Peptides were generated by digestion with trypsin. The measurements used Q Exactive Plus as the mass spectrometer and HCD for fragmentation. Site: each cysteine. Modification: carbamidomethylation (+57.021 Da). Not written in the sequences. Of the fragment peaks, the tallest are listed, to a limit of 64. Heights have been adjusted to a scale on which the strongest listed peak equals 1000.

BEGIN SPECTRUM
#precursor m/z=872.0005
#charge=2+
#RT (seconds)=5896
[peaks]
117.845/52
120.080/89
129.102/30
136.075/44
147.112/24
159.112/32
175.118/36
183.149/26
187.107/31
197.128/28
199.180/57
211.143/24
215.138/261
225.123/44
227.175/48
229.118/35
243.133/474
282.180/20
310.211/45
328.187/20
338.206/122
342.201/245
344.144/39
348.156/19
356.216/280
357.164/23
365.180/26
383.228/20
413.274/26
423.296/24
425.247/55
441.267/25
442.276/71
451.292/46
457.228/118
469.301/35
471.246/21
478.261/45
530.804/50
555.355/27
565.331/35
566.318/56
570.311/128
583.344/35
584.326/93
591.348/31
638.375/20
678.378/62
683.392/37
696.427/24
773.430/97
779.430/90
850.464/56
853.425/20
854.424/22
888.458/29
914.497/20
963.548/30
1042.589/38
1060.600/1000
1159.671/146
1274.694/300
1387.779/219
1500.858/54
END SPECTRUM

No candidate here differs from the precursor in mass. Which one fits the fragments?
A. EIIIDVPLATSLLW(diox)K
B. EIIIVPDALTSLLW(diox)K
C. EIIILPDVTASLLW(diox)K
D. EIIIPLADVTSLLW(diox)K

A
Matching b and y ions: 19 for A, 13 for B, 12 for C and 12 for D.

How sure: 90%
Matched peaks:
m/z 147.112: y_1+
m/z 365.180: y_2+
m/z 478.261: y_3+
m/z 591.348: y_4+
m/z 678.378: y_5+
m/z 779.430: y_6+
m/z 850.464: y_7+
m/z 963.548: y_8+
m/z 1060.600: y_9+
m/z 530.804: y_9++
m/z 1159.671: y_10+
m/z 1274.694: y_11+
m/z 1387.779: y_12+
m/z 1500.858: y_13+
m/z 243.133: b_2+
m/z 356.216: b_3+
m/z 469.301: b_4+
m/z 584.326: b_5+
m/z 683.392: b_6+
m/z 129.102: y_1-H2O+
m/z 348.156: y_2-NH3+
m/z 1042.589: y_9-H2O+
m/z 225.123: b_2-H2O+
m/z 338.206: b_3-H2O+
m/z 451.292: b_4-H2O+
m/z 566.318: b_5-H2O+
m/z 215.138: a_2+
m/z 183.149: internal PL-CO
m/z 197.128: internal VP
m/z 199.180: internal II-CO
m/z 211.143: internal PL
m/z 227.175: internal II
m/z 229.118: internal ID
m/z 282.180: internal PLA
m/z 310.211: internal VPL
m/z 328.187: internal IDV
m/z 342.201: internal IID
m/z 383.228: internal PLAT
m/z 441.267: internal IIDV
m/z 583.344: internal PLATSL